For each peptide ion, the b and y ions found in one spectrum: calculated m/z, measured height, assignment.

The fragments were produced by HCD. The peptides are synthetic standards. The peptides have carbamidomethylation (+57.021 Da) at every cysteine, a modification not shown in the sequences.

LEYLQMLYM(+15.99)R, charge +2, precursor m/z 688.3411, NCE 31
1) 175.119;9 "y1"
2) 243.134;100 "b2"
3) 322.154;11 "y2"
4) 406.197;51 "b3"
5) 429.204;3 "y6²⁺"
6) 485.218;33 "y3"
7) 485.746;3 "y7²⁺"
8) 519.281;5 "b4"
9) 567.278;2 "y8²⁺"
10) 598.302;29 "y4"
11) 647.340;3 "b5"
12) 729.342;54 "y5"
13) 778.380;3 "b6"
14) 857.401;78 "y6"
15) 970.485;38 "y7"
16) 1133.548;38 "y8"
17) 1262.591;6 "y9"

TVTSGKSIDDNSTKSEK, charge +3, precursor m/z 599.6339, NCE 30
1) 147.113;7 "y1"
2) 201.123;24 "b2"
3) 363.187;4 "y3"
4) 397.206;5 "y7²⁺"
5) 454.720;4 "y8²⁺"
6) 704.849;8 "y13²⁺"
7) 748.365;16 "y14²⁺"
8) 798.889;100 "y15²⁺"
9) 908.432;5 "y8"
10) 1023.459;6 "y9"
11) 1223.575;5 "y11"

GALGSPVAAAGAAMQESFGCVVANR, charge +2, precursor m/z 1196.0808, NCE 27
1) 175.119;22 "y1"
2) 242.150;5 "b3"
3) 289.162;30 "y2"
4) 360.199;87 "y3"
5) 386.203;31 "b5"
6) 459.267;49 "y4"
7) 483.256;17 "b6"
8) 558.336;16 "y5"
9) 582.325;30 "b7"
10) 653.362;33 "b8"
11) 718.366;12 "y6"
12) 724.399;36 "b9"
13) 775.388;55 "y7"
14) 795.436;46 "b10"
15) 852.457;16 "b11"
16) 922.456;27 "y8"
17) 923.495;34 "b12"
18) 994.532;22 "b13"
19) 1003.483;84 "y20²⁺"
20) 1009.488;52 "y9"
21) 1046.999;9 "y21²⁺"
22) 1075.510;10 "y22²⁺"
23) 1125.572;14 "b14"
24) 1132.052;8 "y23²⁺"
25) 1138.531;44 "y10"
26) 1253.631;10 "b15"
27) 1266.590;50 "y11"
28) 1382.673;9 "b16"
29) 1397.630;60 "y12"
30) 1468.667;66 "y13"
31) 1539.704;25 "y14"
32) 1596.726;100 "y15"
33) 1616.774;5 "b18"
34) 1667.763;75 "y16"
35) 1738.800;51 "y17"
36) 1809.837;35 "y18"
37) 1908.906;5 "y19"
38) 1932.894;3 "b21"

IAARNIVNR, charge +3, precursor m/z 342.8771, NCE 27
1) 175.119;4 "y1"
2) 185.128;2 "b2"
3) 194.619;1 "y3²⁺"
4) 206.637;1 "b4²⁺"
5) 251.161;1 "y4²⁺"
6) 263.658;1 "b5²⁺"
7) 289.162;3 "y2"
8) 320.200;1 "b6²⁺"
9) 386.233;1 "y6²⁺"
10) 388.230;4 "y3"
11) 412.267;1 "b4"
12) 421.751;29 "y7²⁺"
13) 426.756;1 "b8²⁺"
14) 457.270;100 "y8²⁺"
15) 501.314;1 "y4"
16) 526.310;2 "b5"
17) 615.357;2 "y5"
18) 639.394;1 "b6"

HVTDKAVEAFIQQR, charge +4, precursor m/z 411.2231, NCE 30
1) 175.119;28 "y1"
2) 216.122;2 "y3²⁺"
3) 237.135;27 "b2"
4) 291.156;2 "b5²⁺"
5) 303.178;27 "y2"
6) 326.674;3 "b6²⁺"
7) 376.208;8 "b7²⁺"
8) 431.236;100 "y3"
9) 440.730;6 "b8²⁺"
10) 453.209;8 "b4"
11) 476.248;21 "b9²⁺"
12) 544.320;29 "y4"
13) 549.783;14 "b10²⁺"
14) 581.304;7 "b5"
15) 652.341;6 "b6"
16) 751.410;3 "b7"

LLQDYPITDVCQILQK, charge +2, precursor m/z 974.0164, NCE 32
1) 147.113;6 "y1"
2) 227.175;21 "b2"
3) 275.171;7 "y2"
4) 355.234;15 "b3"
5) 388.255;18 "y3"
6) 470.261;31 "b4"
7) 501.340;9 "y4"
8) 629.398;7 "y5"
9) 633.324;11 "b5"
10) 657.858;10 "y11²⁺"
11) 730.377;3 "b6"
12) 739.390;6 "y12²⁺"
13) 789.429;17 "y6"
14) 843.461;2 "b7"
15) 888.497;13 "y7"
16) 944.509;1 "b8"
17) 1003.524;12 "y8"
18) 1059.536;1 "b9"
19) 1104.572;25 "y9"
20) 1158.604;1 "b10"
21) 1217.656;9 "y10"
22) 1314.709;100 "y11"
23) 1318.635;1 "b11"
24) 1477.772;9 "y12"
25) 1592.799;8 "y13"

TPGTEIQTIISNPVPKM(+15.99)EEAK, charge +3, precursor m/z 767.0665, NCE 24
1) 147.113;15 "y1"
2) 199.108;22 "b2"
3) 218.150;42 "y2"
4) 256.129;7 "b3"
5) 347.193;5 "y3"
6) 357.177;15 "b4"
7) 424.713;23 "y7²⁺"
8) 486.219;20 "b5"
9) 522.773;42 "y9²⁺"
10) 579.795;14 "y10²⁺"
11) 599.304;17 "b6"
12) 623.311;17 "y11²⁺"
13) 679.853;23 "y12²⁺"
14) 727.362;21 "b7"
15) 736.395;6 "y13²⁺"
16) 786.919;27 "y14²⁺"
17) 828.410;17 "b8"
18) 848.418;100 "y7"
19) 850.948;39 "y15²⁺"
20) 907.490;32 "y16²⁺"
21) 941.494;35 "b9"
22) 972.011;26 "y17²⁺"
23) 1022.535;9 "y18²⁺"
24) 1041.525;20 "b19²⁺"
25) 1044.539;50 "y9"
26) 1051.046;50 "y19²⁺"
27) 1054.578;8 "b10"
28) 1245.614;9 "y11"
29) 1255.653;9 "b12"

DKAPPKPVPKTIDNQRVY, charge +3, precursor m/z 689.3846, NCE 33
1) 182.081;29 "y1"
2) 244.129;37 "b2"
3) 315.166;48 "b3"
4) 412.219;3 "b4"
5) 437.251;3 "y3"
6) 565.309;4 "y4"
7) 568.807;6 "y9²⁺"
8) 580.345;4 "b11²⁺"
9) 617.333;30 "y10²⁺"
10) 679.352;33 "y5"
11) 715.394;22 "y12²⁺"
12) 779.441;10 "y13²⁺"
13) 794.379;26 "y6"
14) 827.967;22 "y14²⁺"
15) 833.488;6 "b8"
16) 876.494;100 "y15²⁺"
17) 907.463;14 "y7"
18) 912.012;14 "y16²⁺"
19) 1008.511;25 "y8"
20) 1136.606;4 "y9"
21) 1233.659;15 "y10"
22) 1429.780;7 "y12"